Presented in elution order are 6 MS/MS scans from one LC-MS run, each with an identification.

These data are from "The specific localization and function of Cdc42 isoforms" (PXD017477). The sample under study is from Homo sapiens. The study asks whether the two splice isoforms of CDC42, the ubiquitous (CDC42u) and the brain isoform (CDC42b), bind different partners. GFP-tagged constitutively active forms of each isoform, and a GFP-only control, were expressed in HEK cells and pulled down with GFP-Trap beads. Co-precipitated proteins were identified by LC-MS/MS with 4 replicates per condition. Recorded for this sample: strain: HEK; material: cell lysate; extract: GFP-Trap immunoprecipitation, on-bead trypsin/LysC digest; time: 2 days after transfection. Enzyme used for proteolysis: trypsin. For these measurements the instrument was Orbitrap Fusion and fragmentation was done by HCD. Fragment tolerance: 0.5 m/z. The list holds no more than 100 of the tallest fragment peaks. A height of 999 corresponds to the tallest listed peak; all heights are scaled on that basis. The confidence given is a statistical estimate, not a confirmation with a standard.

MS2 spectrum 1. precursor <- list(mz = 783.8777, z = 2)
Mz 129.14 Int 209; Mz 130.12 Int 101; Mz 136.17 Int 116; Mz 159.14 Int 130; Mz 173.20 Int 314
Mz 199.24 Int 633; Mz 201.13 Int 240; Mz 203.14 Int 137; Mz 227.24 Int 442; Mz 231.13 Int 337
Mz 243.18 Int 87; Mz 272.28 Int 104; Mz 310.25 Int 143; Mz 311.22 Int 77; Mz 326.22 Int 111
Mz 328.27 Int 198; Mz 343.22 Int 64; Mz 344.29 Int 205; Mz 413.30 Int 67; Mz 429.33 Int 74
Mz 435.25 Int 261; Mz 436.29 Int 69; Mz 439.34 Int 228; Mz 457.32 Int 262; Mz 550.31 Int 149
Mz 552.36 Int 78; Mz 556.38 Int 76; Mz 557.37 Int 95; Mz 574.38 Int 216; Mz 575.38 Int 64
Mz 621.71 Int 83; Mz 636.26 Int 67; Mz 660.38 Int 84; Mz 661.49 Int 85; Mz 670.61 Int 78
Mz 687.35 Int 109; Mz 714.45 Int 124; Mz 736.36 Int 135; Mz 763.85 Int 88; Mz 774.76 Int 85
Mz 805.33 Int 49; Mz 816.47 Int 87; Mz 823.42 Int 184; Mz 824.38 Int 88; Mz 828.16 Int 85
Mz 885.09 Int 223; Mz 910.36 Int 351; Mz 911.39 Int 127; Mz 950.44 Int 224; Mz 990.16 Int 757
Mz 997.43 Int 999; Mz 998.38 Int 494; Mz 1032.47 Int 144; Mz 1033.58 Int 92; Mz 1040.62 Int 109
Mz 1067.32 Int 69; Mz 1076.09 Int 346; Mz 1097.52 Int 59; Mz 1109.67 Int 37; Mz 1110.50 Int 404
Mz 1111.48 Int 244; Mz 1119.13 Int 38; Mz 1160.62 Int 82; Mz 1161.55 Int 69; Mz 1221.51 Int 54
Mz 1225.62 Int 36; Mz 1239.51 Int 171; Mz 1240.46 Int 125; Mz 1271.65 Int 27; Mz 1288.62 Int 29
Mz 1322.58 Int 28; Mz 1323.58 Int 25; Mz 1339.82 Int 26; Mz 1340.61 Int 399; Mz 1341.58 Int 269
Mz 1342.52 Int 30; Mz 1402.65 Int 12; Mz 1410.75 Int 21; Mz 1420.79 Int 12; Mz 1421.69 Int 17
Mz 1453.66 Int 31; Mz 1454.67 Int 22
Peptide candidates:
1. LLTEISSSWDGCQK [90%]
Protein: Midasin (MDN1, Q9NU22) | Protein's organism: Homo sapiens
Peak identities: 129.14 -> y1-H2O | 159.14 -> imm W | 199.24 -> a2 | 227.24 -> b2 | 310.25 -> b3-H2O | 328.27 -> b3 | 429.33 -> a4 | 435.25 -> y4 | 436.29 -> y4 13C | 439.34 -> b4-H2O | 457.32 -> b4 | 550.31 -> y5 | 552.36 -> b5-H2O | 736.36 -> y6 | 774.76 -> parent-H2O++ | 805.33 -> y7-H2O | 823.42 -> y7 | 824.38 -> y7 13C | 910.36 -> y8 | 911.39 -> y8 13C | 997.43 -> y9 | 998.38 -> y9 13C | 1110.50 -> y10 | 1111.48 -> y10 13C | 1221.51 -> y11-H2O | 1239.51 -> y11 | 1240.46 -> y11 13C | 1322.58 -> y12-H2O | 1340.61 -> y12 | 1341.58 -> y12 13C | 1402.65 -> b13-H2O | 1420.79 -> b13 | 1453.66 -> y13 | 1454.67 -> y13 13C

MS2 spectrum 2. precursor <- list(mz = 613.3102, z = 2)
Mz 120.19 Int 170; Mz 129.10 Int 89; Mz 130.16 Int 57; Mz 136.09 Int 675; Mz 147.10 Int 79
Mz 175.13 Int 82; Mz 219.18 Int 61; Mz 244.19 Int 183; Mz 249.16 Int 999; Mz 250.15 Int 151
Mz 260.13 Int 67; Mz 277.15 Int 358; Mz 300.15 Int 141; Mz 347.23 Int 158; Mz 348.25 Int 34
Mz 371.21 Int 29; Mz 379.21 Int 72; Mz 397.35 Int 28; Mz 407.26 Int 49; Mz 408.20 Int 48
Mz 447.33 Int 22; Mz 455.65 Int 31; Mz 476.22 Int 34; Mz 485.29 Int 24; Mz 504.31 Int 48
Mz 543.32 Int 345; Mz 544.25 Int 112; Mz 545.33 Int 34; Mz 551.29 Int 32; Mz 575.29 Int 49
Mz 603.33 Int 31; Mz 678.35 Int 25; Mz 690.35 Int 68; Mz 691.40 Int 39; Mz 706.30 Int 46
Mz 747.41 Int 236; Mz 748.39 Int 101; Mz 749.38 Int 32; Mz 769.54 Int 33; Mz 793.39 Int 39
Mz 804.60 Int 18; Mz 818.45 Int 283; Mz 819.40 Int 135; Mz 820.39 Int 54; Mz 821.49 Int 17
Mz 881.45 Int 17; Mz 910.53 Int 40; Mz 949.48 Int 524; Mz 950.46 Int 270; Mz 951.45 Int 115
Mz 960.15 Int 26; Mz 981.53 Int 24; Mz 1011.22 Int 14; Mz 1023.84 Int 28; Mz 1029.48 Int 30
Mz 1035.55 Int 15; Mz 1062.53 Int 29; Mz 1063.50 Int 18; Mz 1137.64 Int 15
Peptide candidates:
1. YIMAGFPVCPK [90%]
Protein: 2',5'-phosphodiesterase 12 (PDE12, Q6L8Q7) | Protein's organism: Homo sapiens
Peak identities: 120.19 -> imm F | 129.10 -> y1-H2O | 147.10 -> y1 | 244.19 -> y2 | 249.16 -> a2 | 260.13 -> b2-NH3 | 277.15 -> b2 | 347.23 -> y3 | 408.20 -> b3 | 543.32 -> y5 | 544.25 -> y5 13C | 690.35 -> y6 | 691.40 -> y6 13C | 747.41 -> y7 | 748.39 -> y7 13C | 818.45 -> y8 | 819.40 -> y8 13C | 949.48 -> y9 | 950.46 -> y9 13C | 1062.53 -> y10 | 1063.50 -> y10 13C

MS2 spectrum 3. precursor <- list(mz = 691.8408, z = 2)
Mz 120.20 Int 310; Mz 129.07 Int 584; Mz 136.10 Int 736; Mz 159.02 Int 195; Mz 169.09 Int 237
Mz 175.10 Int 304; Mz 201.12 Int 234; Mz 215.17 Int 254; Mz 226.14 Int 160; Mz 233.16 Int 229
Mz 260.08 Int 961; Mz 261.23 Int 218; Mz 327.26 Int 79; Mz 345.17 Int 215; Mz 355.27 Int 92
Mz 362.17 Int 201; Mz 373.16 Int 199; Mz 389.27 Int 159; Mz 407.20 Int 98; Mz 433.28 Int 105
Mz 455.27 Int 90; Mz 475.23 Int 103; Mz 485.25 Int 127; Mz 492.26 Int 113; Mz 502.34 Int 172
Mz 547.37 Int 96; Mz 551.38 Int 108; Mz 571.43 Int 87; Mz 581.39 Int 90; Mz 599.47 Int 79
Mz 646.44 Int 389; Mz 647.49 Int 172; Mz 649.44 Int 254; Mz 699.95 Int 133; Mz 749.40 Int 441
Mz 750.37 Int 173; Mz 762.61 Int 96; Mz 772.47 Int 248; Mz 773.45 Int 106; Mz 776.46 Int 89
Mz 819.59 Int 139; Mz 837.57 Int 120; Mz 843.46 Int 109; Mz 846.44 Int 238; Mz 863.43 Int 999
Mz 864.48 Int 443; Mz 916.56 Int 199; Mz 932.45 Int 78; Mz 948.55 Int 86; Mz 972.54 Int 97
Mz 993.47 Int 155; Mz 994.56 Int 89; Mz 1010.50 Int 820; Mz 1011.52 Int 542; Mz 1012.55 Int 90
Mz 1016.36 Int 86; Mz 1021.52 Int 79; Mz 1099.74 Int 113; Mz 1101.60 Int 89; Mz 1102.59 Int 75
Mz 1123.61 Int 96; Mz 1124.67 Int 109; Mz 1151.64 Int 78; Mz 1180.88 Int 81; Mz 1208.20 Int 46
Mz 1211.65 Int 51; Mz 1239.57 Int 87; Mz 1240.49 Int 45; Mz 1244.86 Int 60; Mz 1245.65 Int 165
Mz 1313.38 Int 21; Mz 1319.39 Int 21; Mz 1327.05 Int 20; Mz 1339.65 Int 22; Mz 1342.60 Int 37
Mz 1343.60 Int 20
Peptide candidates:
1. SGDLFNCGSLTIR [90%]
Protein: 2-oxoisovalerate dehydrogenase subunit beta, mitochondrial (BCKDHB, P21953) | Protein's organism: Homo sapiens
Peak identities: 120.20 -> imm F | 175.10 -> y1 | 260.08 -> b3 | 345.17 -> a4 | 373.16 -> b4 | 389.27 -> y3 | 485.25 -> y4-NH3 | 492.26 -> a5 | 502.34 -> y4 | 571.43 -> y5-H2O | 646.44 -> y6 | 647.49 -> y6 13C | 749.40 -> y7 | 750.37 -> y7 13C | 846.44 -> y8-NH3 | 863.43 -> y8 | 864.48 -> y8 13C | 993.47 -> y9-NH3 | 994.56 -> y9-NH3 13C | 1010.50 -> y9 | 1011.52 -> y9 13C | 1123.61 -> y10

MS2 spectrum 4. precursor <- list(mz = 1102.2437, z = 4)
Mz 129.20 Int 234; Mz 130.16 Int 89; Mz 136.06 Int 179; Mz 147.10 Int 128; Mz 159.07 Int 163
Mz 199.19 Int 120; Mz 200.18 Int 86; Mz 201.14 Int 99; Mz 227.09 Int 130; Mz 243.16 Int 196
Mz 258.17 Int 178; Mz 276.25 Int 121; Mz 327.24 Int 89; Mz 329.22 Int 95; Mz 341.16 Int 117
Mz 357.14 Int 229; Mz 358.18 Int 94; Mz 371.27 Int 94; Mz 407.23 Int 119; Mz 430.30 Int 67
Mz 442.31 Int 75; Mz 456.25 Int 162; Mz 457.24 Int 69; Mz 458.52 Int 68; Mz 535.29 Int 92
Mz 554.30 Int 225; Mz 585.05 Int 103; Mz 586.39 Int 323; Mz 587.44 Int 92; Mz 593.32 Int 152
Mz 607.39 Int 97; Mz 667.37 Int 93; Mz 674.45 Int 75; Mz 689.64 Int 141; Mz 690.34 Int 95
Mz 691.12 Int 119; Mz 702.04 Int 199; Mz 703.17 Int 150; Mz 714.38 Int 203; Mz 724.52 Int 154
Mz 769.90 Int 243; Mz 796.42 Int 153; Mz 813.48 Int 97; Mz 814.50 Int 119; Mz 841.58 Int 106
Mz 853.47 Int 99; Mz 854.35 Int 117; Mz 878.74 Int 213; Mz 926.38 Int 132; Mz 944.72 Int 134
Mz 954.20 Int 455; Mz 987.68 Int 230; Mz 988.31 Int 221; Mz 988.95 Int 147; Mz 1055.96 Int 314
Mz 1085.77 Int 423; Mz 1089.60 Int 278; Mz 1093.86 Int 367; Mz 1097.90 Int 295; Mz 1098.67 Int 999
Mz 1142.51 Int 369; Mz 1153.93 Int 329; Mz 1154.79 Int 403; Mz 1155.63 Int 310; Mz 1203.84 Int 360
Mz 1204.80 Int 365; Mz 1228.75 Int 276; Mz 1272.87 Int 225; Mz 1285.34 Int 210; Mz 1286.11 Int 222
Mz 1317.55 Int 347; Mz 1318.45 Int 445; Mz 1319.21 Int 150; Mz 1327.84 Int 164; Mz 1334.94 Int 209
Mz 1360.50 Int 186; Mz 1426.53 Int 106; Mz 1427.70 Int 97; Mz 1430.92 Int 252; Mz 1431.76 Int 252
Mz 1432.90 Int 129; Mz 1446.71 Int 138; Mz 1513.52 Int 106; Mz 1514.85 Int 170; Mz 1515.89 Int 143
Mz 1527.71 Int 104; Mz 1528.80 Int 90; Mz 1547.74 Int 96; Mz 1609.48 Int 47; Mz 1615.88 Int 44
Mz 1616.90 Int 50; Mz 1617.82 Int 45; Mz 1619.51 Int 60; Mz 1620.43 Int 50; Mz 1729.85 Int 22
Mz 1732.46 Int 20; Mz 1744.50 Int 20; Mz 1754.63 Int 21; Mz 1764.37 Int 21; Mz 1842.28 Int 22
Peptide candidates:
1. NQNVHMESEVYDTPENIVHGSGSQLFDHVAECLGDFMEK [90%]
Protein: Hexokinase-1 (HK1, P19367) | Protein's organism: Homo sapiens
Peak identities: 129.20 -> y1-H2O | 136.06 -> imm Y | 147.10 -> y1 | 243.16 -> b2 | 258.17 -> y2-H2O | 276.25 -> y2 | 329.22 -> a3 | 357.14 -> b3 | 407.23 -> y3 | 456.25 -> b4 | 535.29 -> b9++ | 554.30 -> y4 | 585.05 -> b10++ | 593.32 -> b5 | 769.90 -> y21+++ | 853.47 -> b7 | 944.72 -> b16++ | 954.20 -> y26+++ | 987.68 -> y27+++ | 1055.96 -> b28+++ | 1085.77 -> y20++ | 1097.90 -> parent-H2O++++ | 1142.51 -> y10 | 1153.93 -> y21++ | 1203.84 -> y22++ | 1317.55 -> y24++ | 1318.45 -> b24-H2O++ or b24-NH3++ | 1446.71 -> b12 | 1514.85 -> b27++ | 1547.74 -> b13 | 1616.90 -> a14 | 1619.51 -> y29++ | 1842.28 -> y33++

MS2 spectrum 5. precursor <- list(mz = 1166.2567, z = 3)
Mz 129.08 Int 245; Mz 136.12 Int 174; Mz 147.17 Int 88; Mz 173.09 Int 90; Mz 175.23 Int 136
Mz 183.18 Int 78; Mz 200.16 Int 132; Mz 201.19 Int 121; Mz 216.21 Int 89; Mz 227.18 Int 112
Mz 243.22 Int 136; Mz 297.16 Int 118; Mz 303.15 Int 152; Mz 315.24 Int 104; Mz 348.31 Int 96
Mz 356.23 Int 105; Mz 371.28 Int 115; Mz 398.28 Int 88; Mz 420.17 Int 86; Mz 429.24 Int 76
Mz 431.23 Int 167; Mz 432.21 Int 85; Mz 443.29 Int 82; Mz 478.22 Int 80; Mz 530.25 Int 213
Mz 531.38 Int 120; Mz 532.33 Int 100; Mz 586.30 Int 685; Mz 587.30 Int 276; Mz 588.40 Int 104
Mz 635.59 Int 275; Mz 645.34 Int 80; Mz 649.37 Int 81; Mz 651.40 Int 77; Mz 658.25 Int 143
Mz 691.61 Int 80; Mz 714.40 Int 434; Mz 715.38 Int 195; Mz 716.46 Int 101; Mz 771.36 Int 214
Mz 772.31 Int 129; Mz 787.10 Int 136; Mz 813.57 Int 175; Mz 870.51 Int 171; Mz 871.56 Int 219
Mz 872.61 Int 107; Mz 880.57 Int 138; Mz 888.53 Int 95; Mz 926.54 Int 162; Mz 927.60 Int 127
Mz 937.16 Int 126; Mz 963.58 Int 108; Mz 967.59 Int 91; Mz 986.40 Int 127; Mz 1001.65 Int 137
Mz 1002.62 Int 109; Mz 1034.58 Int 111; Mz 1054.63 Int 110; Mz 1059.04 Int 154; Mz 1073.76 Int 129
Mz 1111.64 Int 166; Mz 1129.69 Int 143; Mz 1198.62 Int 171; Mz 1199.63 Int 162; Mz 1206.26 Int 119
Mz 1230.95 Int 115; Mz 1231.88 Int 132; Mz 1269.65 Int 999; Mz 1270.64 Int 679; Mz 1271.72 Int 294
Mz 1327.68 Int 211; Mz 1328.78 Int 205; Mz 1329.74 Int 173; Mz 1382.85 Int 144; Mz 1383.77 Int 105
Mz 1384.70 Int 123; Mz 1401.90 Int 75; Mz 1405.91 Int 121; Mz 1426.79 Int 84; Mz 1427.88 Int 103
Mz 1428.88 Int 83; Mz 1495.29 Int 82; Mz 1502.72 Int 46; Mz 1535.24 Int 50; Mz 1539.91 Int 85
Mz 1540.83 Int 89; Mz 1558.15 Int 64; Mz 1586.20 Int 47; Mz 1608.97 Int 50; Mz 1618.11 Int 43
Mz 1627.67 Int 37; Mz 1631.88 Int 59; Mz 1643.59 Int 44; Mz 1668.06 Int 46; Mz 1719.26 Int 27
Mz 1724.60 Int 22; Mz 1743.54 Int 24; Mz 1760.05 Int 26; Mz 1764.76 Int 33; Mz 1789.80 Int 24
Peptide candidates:
1. SLSSFESGKFVECTEQLELLPGENINLLAGGSK [90%]
Protein: Serine/threonine-protein kinase SMG1 (SMG1, Q96Q15) | Protein's organism: Homo sapiens
Peak identities: 129.08 -> y1-H2O | 147.17 -> y1 | 173.09 -> a2 | 183.18 -> b2-H2O | 216.21 -> y2-H2O | 348.31 -> y4 | 635.59 -> y13++ | 645.34 -> y7 | 651.40 -> b6 | 871.56 -> b16-H2O++ | 880.57 -> b16++ | 937.16 -> b17++ | 986.40 -> y10 | 1001.65 -> b18++ | 1269.65 -> y13 | 1270.64 -> y13 13C | 1382.85 -> y14 | 1383.77 -> y14 13C | 1384.70 -> b13-NH3 | 1426.79 -> b26++ | 1502.72 -> b14 | 1539.91 -> b28++ | 1631.88 -> b15

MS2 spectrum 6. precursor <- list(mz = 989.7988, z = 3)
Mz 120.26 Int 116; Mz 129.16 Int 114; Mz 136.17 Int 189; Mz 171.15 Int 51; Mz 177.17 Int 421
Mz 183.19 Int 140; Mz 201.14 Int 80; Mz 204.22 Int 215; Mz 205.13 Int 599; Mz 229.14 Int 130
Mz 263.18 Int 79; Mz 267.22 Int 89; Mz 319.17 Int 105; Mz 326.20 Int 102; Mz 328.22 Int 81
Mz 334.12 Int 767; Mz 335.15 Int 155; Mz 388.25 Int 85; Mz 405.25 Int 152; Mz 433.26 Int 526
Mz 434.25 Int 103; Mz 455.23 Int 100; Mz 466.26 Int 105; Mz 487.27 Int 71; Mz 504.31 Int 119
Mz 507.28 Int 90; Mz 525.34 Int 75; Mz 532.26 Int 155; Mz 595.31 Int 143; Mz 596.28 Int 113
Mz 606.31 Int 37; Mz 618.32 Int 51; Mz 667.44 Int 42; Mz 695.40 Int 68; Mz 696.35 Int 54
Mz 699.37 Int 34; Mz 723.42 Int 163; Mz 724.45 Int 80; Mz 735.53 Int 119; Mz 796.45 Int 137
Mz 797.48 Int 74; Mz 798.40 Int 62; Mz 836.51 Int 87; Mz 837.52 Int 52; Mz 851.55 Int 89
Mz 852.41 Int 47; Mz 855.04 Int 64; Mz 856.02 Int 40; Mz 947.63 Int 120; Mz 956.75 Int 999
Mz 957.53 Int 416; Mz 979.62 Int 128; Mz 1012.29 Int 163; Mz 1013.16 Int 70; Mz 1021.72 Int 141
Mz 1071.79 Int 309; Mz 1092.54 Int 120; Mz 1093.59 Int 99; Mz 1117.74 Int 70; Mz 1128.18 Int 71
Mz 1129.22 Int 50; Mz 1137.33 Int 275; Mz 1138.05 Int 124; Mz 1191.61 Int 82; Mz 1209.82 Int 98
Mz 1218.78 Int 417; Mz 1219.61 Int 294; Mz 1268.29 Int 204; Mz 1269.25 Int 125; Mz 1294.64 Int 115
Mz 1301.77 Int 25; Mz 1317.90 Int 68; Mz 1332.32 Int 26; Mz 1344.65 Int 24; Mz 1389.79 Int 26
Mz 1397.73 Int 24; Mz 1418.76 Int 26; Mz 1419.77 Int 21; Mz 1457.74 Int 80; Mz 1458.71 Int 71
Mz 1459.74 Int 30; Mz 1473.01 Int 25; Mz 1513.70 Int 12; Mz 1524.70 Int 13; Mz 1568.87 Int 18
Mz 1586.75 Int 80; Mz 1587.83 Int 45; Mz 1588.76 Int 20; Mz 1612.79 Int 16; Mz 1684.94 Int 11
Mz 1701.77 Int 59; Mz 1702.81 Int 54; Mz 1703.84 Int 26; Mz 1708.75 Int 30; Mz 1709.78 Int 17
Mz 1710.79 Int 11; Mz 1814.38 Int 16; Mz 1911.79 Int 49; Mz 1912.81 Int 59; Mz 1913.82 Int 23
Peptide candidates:
1. GFEVVYMTEPIDEYCVQQLKEFDGK [90%]
Peak identities: 120.26 -> imm F | 129.16 -> y1-H2O | 136.17 -> imm Y | 177.17 -> a2 | 204.22 -> y2 | 205.13 -> b2 | 319.17 -> y3 | 334.12 -> b3 | 405.25 -> a4 | 433.26 -> b4 | 434.25 -> b4 13C | 466.26 -> y4 | 504.31 -> a5 | 532.26 -> b5 | 595.31 -> y5 | 667.44 -> a6 | 695.40 -> b6 | 723.42 -> y6 | 724.45 -> y6 13C | 836.51 -> y7 | 851.55 -> y14++ | 947.63 -> y16-H2O++ or y8-NH3 | 956.75 -> y16++ | 1071.79 -> y18++ | 1092.54 -> y9 | 1093.59 -> y9 13C | 1128.18 -> y19-H2O++ | 1137.33 -> y19++ | 1191.61 -> y10 | 1209.82 -> y20-H2O++ | 1218.78 -> y20++ | 1268.29 -> y21++ | 1294.64 -> y11 | 1317.90 -> y22++ | 1457.74 -> y12 | 1458.71 -> y12 13C | 1586.75 -> y13 | 1587.83 -> y13 13C | 1701.77 -> y14 | 1702.81 -> y14 13C